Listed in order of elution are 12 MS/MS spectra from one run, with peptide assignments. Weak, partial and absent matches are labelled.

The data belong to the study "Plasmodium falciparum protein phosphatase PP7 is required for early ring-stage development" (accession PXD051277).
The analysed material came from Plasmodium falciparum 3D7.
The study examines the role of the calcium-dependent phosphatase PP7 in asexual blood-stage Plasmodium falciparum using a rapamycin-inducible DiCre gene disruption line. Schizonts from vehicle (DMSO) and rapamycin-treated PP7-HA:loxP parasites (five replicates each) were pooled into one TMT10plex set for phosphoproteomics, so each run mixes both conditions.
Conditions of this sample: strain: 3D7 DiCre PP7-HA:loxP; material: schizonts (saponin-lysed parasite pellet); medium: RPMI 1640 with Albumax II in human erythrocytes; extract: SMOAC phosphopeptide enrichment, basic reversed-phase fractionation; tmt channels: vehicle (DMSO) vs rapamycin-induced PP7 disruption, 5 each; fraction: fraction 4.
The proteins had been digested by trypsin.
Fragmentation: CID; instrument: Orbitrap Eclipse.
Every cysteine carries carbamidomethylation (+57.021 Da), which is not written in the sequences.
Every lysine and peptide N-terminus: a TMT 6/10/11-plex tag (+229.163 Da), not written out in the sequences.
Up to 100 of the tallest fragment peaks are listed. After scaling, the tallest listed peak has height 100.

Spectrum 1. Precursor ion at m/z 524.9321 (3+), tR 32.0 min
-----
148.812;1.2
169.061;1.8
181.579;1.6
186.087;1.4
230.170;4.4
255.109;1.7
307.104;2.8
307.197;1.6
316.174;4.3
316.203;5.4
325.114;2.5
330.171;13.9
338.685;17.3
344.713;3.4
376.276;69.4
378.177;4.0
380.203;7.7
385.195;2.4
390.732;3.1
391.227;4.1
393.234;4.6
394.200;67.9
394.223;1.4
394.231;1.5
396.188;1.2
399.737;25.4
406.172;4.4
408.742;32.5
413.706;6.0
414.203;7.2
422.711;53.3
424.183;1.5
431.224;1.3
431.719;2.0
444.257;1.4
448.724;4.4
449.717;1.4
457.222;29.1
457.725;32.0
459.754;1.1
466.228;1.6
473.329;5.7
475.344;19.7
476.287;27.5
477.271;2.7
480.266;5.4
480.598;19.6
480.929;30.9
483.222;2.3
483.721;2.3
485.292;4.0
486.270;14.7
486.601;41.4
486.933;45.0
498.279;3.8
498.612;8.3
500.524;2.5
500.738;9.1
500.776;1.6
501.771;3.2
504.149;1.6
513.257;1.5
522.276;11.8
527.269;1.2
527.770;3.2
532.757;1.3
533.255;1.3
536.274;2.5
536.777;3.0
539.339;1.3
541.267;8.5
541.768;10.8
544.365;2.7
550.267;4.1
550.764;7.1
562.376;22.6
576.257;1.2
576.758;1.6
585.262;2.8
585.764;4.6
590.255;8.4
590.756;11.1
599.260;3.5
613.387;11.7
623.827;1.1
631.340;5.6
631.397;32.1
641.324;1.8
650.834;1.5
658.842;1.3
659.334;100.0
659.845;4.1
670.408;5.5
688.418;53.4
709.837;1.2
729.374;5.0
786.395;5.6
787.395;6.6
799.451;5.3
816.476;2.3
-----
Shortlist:
1) YEHQGS(ph)SVK | firm, 98%
Error: -0.4 ppm
Bonds covered: 8 of 8
Annotated peaks:
659.33  b3
376.28  y1
394.20  b4++
688.42  y5-H3PO4
422.71  b5++
408.74  y6-H3PO4++
631.40  y4-H3PO4
457.73  b6-H3PO4++ isotope
457.22  b6-H3PO4++
562.38  y3
475.34  y2
330.17  b3++
522.28  b2
590.76  b8-H2O++ isotope
500.74  b7-H3PO4++
590.26  b8-H2O++
787.40  b4
413.71  b5-H2O++
631.34  a3
786.40  y5
316.20  y4-H3PO4++
729.37  y4
393.23  b1
448.72  y6-H2O++
230.17  cleaved tag
550.27  b8-H3PO4++
599.26  b8++
344.71  y5-H3PO4++
544.37  y3-H2O
477.27  y7-H3PO4++
385.20  b4-H2O++
816.48  y6-H3PO4
641.32  b3-H2O
186.09  int QG

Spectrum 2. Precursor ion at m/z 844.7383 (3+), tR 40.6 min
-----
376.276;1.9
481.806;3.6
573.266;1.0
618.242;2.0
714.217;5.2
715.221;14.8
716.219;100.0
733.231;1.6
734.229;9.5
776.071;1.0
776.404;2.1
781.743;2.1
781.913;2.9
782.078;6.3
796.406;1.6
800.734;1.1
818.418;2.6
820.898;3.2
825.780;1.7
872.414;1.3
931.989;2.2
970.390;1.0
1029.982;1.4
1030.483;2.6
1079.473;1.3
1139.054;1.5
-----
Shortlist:
1) NCS(ph)IADNEQNDKNDK | good, 90%
Error: -0.0 ppm
Bonds covered: 3 of 14
Annotated peaks:
481.81  y4++
781.91  y9++
1030.48  b14-H3PO4++ isotope
376.28  y1
1029.98  b14-H3PO4++
872.41  b6-H3PO4
573.27  b3-H3PO4
970.39  b6

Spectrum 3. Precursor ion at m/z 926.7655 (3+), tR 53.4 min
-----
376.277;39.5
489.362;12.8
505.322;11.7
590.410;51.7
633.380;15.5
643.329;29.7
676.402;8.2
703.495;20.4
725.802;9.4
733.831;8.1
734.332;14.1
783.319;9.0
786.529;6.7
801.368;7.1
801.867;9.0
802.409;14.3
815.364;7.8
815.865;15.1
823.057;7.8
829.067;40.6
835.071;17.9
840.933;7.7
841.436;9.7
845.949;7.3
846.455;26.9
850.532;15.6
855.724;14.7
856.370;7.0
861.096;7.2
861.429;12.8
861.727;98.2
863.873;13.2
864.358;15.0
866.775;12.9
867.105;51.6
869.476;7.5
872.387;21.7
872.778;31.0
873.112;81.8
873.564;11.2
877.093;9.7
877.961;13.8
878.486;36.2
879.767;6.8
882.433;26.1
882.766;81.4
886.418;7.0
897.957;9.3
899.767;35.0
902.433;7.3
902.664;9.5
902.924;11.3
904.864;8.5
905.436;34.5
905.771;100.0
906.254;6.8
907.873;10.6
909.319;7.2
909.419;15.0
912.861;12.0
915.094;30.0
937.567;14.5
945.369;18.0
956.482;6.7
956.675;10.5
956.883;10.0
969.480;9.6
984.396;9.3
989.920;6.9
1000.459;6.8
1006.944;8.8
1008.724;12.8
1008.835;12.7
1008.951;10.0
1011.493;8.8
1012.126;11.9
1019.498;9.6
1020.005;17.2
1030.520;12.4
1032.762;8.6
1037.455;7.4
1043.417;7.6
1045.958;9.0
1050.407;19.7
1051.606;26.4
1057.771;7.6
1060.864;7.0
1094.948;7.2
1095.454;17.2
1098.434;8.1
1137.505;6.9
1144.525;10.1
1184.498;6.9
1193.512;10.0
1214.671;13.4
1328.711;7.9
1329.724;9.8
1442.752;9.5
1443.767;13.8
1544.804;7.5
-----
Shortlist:
1) SNET(ph)NENHTNNYNSM(ox)ITIK | tentative, 55%
2) S(ph)NETNENHTNNYNSM(ox)ITIK | tentative, 45%
The peaks do not settle the modification site.
Annotated peaks for the first candidate:
905.77  precursor-CH4SO+++ isotope
590.41  y3
376.28  y1
905.44  precursor-CH4SO+++
643.33  b4-H3PO4
1051.61  y7
872.39  b13-H3PO4++
703.50  y4
1020.01  y15++ isotope
1095.45  b16++ isotope
850.53  y5
815.87  b12-H3PO4++ isotope
864.36  b12++
937.57  y6
734.33  b11-H3PO4++ isotope
1443.77  y10 isotope
1214.67  y8
489.36  y2
912.86  b13-NH3++
873.56  y6-CH4SO
1193.51  b18-NH3++
1329.72  y9 isotope
841.44  y12++ isotope
1019.50  y15++
1442.75  y10
725.80  b10++
897.96  y13++
984.40  b6
1045.96  b16-H3PO4++
733.83  b11-H3PO4++
1098.43  b7
1328.71  y9
815.36  b12-H3PO4++
840.93  y12++
1094.95  b16++
886.42  b6-H3PO4
1000.46  b7-H3PO4
786.53  y5-CH4SO

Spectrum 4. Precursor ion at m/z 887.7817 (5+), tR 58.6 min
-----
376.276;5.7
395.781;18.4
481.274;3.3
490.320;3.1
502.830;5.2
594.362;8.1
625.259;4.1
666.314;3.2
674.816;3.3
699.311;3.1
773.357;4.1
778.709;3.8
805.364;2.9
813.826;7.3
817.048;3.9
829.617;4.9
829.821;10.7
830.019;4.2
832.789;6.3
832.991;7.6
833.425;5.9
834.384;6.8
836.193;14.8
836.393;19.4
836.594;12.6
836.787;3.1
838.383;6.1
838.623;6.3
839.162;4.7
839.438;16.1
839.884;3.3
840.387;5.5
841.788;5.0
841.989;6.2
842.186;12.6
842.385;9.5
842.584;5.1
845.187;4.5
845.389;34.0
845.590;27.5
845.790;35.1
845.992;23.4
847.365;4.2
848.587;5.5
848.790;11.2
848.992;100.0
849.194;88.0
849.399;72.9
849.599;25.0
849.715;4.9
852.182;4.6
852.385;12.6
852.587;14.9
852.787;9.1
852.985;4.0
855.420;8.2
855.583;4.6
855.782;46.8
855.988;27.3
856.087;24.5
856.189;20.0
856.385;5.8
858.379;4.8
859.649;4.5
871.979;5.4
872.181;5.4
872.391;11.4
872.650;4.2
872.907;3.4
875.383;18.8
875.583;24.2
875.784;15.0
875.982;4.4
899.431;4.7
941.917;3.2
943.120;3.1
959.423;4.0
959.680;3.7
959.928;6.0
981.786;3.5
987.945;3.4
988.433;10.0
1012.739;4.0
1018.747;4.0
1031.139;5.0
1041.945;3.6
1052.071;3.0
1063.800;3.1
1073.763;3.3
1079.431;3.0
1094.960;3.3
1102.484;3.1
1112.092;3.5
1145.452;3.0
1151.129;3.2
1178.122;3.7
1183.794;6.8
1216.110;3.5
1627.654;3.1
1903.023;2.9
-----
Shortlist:
1) HNYNDDNM(ox)FNDQHNS(ph)IHTDMEHDNS(ph)VDGKK | tentative, 60%
2) HNYNDDNM(ox)FNDQHNSIHT(ph)DMEHDNS(ph)VDGKK | speculative, 30%
The peaks do not settle the modification site.
Annotated peaks for the first candidate:
395.78  y3++
988.43  b6
594.36  y7-H3PO4++
856.39  b5-NH3
376.28  y1
502.83  y5++
899.43  y11++
625.26  b8++
481.27  b2
1102.48  b7

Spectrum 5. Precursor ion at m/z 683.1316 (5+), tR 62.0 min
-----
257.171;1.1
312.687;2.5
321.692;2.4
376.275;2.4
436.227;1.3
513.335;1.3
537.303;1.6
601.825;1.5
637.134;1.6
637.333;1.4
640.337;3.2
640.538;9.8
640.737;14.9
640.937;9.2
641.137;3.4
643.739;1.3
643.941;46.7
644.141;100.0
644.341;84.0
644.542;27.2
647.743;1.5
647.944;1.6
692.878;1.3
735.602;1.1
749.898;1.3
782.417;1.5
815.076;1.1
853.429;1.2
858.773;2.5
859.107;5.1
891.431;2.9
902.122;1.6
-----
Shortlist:
1) KQNEDEIS(ph)NYENKT(ph)NDEHK | fair, 80%
2) KQNEDEIS(ph)NY(ph)ENKTNDEHK | speculative, 10%
The peaks do not settle the modification site.
Annotated peaks for the first candidate:
312.69  y3-H2O++
376.28  y1
321.69  y3++
537.30  b5++
601.83  b6++
692.88  b8-H3PO4++
436.23  y5++
513.34  y2
749.90  b9-H3PO4++
853.43  y5-H2O
257.17  y2++

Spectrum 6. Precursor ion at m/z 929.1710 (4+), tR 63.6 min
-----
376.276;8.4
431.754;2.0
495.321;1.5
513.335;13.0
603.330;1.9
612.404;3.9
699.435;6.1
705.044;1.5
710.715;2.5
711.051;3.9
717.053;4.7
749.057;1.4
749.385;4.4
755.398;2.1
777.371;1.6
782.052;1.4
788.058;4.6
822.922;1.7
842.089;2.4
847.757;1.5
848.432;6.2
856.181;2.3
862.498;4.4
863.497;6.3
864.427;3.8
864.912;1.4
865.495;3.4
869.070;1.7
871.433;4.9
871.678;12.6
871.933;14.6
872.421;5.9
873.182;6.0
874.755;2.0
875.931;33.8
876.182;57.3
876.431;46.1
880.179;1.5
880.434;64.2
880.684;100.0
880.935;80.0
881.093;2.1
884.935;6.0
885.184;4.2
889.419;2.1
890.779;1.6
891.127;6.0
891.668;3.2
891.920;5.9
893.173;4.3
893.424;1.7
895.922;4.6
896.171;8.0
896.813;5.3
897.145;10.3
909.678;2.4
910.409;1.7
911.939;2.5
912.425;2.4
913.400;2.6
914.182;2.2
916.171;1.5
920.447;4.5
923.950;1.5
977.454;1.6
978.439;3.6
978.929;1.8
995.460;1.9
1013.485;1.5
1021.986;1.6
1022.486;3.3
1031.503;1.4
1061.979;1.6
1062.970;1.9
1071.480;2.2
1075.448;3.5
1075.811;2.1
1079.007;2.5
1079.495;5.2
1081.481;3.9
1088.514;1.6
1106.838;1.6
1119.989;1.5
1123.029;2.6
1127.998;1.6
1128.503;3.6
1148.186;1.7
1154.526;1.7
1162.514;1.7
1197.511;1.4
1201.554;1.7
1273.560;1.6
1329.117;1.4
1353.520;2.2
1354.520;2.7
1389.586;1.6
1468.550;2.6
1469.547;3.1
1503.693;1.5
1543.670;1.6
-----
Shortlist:
1) SYQGSQDYDDKES(ph)VNS(ph)SSQQYSVHK | speculative, 25%
2) SYQGSQDYDDKES(ph)VNSS(ph)SQQYSVHK | speculative, 15%
3) SYQGSQDY(ph)DDKESVNS(ph)SSQQYSVHK | speculative, 10%
4) SYQGSQDY(ph)DDKES(ph)VNSSSQQYSVHK | speculative, 10%
The peaks do not settle the modification site.
Annotated peaks for the first candidate:
880.43  b6
513.34  y2
376.28  y1
699.44  y4
862.50  y5
612.40  y3
978.44  b7-NH3
1128.50  b15++ isotope
1022.49  b14-H3PO4++ isotope
1079.01  b15-H3PO4++
431.75  y5++
995.46  b7
603.33  y8++
1162.51  b16-H3PO4++
1128.00  b15++
1273.56  b9
1061.98  b14-H2O++
977.45  b7-H2O
1021.99  b14-H3PO4++
495.32  y2-H2O
864.91  b11-NH3++

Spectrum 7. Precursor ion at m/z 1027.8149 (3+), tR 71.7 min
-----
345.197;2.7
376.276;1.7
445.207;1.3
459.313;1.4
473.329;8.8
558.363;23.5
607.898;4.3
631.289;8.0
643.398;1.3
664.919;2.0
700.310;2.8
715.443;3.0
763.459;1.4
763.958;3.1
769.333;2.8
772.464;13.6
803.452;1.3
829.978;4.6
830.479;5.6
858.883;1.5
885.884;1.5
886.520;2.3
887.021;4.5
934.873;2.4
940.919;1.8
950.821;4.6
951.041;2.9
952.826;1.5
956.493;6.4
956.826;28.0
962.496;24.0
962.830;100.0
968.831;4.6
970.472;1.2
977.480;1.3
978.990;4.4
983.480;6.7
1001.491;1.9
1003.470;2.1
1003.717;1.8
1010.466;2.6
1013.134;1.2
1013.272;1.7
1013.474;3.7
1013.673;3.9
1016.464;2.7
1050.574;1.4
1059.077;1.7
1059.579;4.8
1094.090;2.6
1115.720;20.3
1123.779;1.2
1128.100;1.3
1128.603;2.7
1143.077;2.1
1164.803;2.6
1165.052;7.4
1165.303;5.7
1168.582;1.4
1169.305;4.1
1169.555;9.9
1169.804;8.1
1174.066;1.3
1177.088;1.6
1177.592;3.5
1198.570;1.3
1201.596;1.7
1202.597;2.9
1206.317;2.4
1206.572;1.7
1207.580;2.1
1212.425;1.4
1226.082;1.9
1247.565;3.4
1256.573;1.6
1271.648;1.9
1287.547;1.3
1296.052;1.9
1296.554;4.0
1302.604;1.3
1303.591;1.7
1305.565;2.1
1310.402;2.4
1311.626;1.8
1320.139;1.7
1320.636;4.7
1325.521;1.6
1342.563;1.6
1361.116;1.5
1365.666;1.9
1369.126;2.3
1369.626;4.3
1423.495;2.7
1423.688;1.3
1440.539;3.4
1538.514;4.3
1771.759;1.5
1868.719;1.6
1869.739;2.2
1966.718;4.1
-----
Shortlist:
1) DGNDS(ph)S(ph)SEELDNTNVPTSKPK | fair, 75%
2) DGNDS(ph)SS(ph)EELDNTNVPTSKPK | speculative, 10%
3) DGNDSS(ph)S(ph)EELDNTNVPTSKPK | speculative, 10%
The peaks do not settle the modification site.
Annotated peaks for the first candidate:
558.36  y6++
1115.72  y6
772.46  y10++
473.33  y2
631.29  b4
830.48  y11++ isotope
1320.64  y20-H3PO4++ isotope
829.98  y11++
887.02  y12++ isotope
607.90  y7++
1538.51  b11
1369.63  y20++ isotope
1966.72  b15
1296.55  b19-NH3++
1177.59  y17-H3PO4++ isotope
1440.54  b11-H3PO4
763.96  y10-NH3++
715.44  y9++
951.04  y13++
700.31  b5-H3PO4
1423.50  b10
345.20  b1
1310.40  b9
1369.13  y20++
886.52  y12++
664.92  y8++
1296.05  b19-H2O++
1226.08  y17++
376.28  y1
1320.14  y20-H3PO4++
1059.08  y15++
1325.52  b10-H3PO4
1177.09  y17-H3PO4++
1212.43  b9-H3PO4
1050.57  y15-NH3++
763.46  y10-H2O++
459.31  y4++
643.40  int PTSK

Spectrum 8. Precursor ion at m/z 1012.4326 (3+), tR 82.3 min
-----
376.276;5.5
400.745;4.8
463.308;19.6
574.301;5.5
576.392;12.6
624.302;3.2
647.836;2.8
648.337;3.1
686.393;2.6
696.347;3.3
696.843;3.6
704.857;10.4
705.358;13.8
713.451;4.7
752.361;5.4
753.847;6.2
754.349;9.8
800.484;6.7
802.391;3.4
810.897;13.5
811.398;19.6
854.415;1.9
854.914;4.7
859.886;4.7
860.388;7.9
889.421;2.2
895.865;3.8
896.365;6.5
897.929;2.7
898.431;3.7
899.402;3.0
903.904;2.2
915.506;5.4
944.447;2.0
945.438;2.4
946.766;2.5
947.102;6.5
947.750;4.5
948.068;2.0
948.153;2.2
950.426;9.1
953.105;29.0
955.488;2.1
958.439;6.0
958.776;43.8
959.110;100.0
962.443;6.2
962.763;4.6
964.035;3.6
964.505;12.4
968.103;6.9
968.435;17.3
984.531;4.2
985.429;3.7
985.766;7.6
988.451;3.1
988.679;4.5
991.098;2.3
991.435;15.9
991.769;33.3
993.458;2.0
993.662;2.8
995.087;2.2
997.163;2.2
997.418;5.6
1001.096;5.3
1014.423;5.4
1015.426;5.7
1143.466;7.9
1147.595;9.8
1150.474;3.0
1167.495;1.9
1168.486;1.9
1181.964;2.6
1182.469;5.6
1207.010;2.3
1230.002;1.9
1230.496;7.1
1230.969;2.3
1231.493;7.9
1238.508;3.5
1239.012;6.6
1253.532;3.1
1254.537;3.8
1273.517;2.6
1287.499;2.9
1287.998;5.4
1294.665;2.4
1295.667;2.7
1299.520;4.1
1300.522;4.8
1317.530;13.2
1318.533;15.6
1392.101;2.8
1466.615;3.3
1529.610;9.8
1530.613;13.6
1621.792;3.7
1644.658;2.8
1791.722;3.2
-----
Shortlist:
1) CSFQM(ox)DESSPDNFYS(ph)DSHLSK | firm, 99%
Error: -0.3 ppm
Bonds covered: 14 of 20
Annotated peaks:
463.31  y2
811.40  y12-H3PO4++ isotope
1318.53  b9 isotope
705.36  y10-H3PO4++ isotope
1530.61  b11 isotope
810.90  y12-H3PO4++
1317.53  b9
576.39  y3
704.86  y10-H3PO4++
1147.60  y8-H3PO4
754.35  y10++ isotope
1529.61  b11
950.43  b6-CH4SO
860.39  y12++ isotope
1143.47  b7
1231.49  b8 isotope
1230.50  b8
800.48  y5
962.44  y15-H3PO4++
753.85  y10++
1015.43  b6 isotope
376.28  y1
574.30  y8-H3PO4++
1014.42  b6
915.51  y6
752.36  b4
400.75  y5++
1300.52  b9-H2O isotope
713.45  y4
859.89  y12++
984.53  y7-H3PO4
1299.52  b9-H2O
1254.54  b9-CH4SO isotope
898.43  y14-H3PO4++ isotope
624.30  b3
1253.53  b9-CH4SO
648.34  y9-H3PO4++ isotope
899.40  b5
647.84  y9-H3PO4++
897.93  y14-H3PO4++
1295.67  y9-H3PO4 isotope
1294.67  y9-H3PO4
991.10  precursor-CH4SO+++
854.42  y13-H3PO4++

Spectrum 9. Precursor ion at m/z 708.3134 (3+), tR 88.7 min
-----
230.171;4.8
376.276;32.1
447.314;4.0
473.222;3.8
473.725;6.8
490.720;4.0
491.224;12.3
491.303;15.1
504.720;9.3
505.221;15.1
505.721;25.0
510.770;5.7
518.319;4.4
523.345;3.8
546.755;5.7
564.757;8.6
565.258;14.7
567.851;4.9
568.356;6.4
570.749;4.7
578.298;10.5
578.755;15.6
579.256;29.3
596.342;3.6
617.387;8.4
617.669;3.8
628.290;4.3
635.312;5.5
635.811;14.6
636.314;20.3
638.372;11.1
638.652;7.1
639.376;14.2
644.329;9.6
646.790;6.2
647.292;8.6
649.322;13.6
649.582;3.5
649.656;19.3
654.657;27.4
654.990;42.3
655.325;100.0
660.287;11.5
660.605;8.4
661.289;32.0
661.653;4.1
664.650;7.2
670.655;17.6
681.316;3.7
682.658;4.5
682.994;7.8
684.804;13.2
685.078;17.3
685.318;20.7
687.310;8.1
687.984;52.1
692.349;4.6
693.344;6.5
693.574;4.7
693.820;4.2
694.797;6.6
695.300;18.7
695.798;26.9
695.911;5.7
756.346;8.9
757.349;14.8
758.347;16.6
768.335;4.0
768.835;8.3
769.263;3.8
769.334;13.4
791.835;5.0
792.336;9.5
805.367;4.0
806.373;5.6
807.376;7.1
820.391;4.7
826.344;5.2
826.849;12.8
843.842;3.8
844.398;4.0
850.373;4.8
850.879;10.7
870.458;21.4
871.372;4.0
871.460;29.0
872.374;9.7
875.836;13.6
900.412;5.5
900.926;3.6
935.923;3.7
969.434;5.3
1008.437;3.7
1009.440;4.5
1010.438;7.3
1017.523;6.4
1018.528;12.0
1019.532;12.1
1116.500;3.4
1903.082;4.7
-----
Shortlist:
1) TYM(ox)DDHFYS(ph)FDK | good, 90%
Error: +1.1 ppm
Bonds covered: 7 of 11
Annotated peaks:
376.28  y1
870.46  y5-H3PO4
491.30  y2
638.37  y3
504.72  b6++
756.35  b4
807.38  b5-CH4SO
1017.52  y6-H3PO4
635.31  y8-H3PO4++
230.17  cleaved tag
692.35  b4-CH4SO
1009.44  b6 isotope
871.37  b5
805.37  y4
1008.44  b6

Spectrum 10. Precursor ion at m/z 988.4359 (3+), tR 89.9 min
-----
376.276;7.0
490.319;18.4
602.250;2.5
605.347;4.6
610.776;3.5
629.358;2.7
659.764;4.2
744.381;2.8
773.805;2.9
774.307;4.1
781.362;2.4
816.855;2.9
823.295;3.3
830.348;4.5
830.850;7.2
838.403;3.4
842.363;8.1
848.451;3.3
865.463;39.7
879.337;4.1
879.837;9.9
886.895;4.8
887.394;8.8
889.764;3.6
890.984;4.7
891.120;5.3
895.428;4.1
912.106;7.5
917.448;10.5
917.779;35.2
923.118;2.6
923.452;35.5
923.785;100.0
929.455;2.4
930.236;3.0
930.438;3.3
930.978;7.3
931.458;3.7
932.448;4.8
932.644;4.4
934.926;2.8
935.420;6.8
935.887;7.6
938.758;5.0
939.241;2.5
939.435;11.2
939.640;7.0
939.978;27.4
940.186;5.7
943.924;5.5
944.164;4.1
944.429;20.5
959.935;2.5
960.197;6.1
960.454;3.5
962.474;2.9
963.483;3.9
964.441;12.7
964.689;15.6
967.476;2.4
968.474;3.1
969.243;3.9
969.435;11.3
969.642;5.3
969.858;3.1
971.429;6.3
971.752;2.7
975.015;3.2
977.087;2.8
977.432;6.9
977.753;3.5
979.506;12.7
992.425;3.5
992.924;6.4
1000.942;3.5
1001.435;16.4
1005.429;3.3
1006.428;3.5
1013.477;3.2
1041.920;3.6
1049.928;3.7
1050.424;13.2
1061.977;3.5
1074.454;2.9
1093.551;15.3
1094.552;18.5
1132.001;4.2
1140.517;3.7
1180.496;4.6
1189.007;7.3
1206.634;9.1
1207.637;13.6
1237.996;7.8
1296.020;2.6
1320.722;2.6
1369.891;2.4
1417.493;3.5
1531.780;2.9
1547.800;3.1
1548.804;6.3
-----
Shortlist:
1) SSRS(ph)DYS(ph)EDNNLLNNPYDNK | speculative, 35%
2) SS(ph)RSDYS(ph)EDNNLLNNPYDNK | speculative, 35%
3) S(ph)SRSDYS(ph)EDNNLLNNPYDNK | speculative, 20%
The peaks do not settle the modification site.
Annotated peaks for the first candidate:
865.46  y5
1094.55  y7 isotope
490.32  y2
1093.55  y7
979.51  y6
1206.63  y8
887.39  b13-H3PO4++ isotope
842.36  b5
935.89  b13++
830.85  b12-H3PO4++ isotope
376.28  y1
977.43  a6
971.43  y14-NH3++
886.90  b13-H3PO4++
605.35  y3
830.35  b12-H3PO4++
659.76  b9-H3PO4++
774.31  b11-H3PO4++ isotope
879.34  b12++
1049.93  b15++
1006.43  b6 isotope
1000.94  b15-H3PO4++
1005.43  b6
1547.80  y11
773.81  b11-H3PO4++
1074.45  b7-H3PO4
962.47  y6-NH3
744.38  b5-H3PO4
629.36  b4-H3PO4
602.25  b8-H3PO4++

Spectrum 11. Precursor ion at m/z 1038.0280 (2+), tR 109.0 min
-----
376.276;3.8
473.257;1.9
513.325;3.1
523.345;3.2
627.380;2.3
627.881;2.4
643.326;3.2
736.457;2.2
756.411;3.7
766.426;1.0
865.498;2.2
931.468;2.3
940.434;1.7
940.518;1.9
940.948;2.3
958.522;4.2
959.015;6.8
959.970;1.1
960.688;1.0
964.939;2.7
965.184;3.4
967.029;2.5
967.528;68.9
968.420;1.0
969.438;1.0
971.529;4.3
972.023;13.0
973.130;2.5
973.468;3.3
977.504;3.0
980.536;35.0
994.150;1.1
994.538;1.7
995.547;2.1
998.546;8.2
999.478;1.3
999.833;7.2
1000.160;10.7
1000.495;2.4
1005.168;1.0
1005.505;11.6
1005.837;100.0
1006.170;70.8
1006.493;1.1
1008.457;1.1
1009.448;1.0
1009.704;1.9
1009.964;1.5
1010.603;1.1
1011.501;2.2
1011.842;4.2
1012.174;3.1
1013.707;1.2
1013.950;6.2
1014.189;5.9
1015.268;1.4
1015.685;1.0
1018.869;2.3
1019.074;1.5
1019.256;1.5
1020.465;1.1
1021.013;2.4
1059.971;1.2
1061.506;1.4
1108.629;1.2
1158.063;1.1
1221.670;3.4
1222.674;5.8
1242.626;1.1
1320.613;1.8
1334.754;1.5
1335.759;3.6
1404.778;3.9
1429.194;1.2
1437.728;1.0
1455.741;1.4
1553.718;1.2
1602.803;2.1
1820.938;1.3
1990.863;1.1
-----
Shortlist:
1) ENTS(ph)INIEENVFK | fair, 65%
2) ENT(ph)SINIEENVFK | speculative, 20%
The peaks do not settle the modification site.
Annotated peaks for the first candidate:
376.28  y1
756.41  b5-H3PO4
1221.67  y8
643.33  b4-H3PO4
523.35  y2
736.46  y4
865.50  y5
1602.80  y11
473.26  b2
994.54  y6
1334.75  y9

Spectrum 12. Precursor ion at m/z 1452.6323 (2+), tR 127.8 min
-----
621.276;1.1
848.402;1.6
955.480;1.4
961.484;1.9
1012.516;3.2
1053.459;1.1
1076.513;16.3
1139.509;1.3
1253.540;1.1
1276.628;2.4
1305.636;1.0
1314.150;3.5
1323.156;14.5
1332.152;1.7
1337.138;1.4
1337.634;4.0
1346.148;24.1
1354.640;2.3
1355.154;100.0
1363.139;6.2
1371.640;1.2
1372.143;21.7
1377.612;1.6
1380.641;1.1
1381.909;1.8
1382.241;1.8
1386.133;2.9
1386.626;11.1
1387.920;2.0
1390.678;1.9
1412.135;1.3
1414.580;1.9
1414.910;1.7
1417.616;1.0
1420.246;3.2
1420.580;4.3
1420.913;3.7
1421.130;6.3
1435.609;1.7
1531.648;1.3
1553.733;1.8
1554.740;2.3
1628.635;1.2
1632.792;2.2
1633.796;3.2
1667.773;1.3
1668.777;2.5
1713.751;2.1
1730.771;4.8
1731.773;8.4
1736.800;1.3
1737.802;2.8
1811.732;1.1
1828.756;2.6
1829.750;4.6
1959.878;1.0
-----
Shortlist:
1) DM(ox)ENILDSLNYNS(ph)QNGS(ph)NNK | good, 90%
Error: +1.7 ppm
Bonds covered: 8 of 19
Annotated peaks:
1076.51  b7
1731.77  y13-H3PO4 isotope
1730.77  y13-H3PO4
1829.75  y13 isotope
1012.52  b7-CH4SO
1828.76  y13
1668.78  b12 isotope
1276.63  b9
1554.74  b11 isotope
961.48  b6
1390.68  b10
1553.73  b11
848.40  b5
1139.51  y8-H3PO4
1736.80  b13-H3PO4
1667.77  b12
1628.64  y11
1253.54  y9-H3PO4
621.28  b3
1053.46  y7-NH3
1811.73  y13-NH3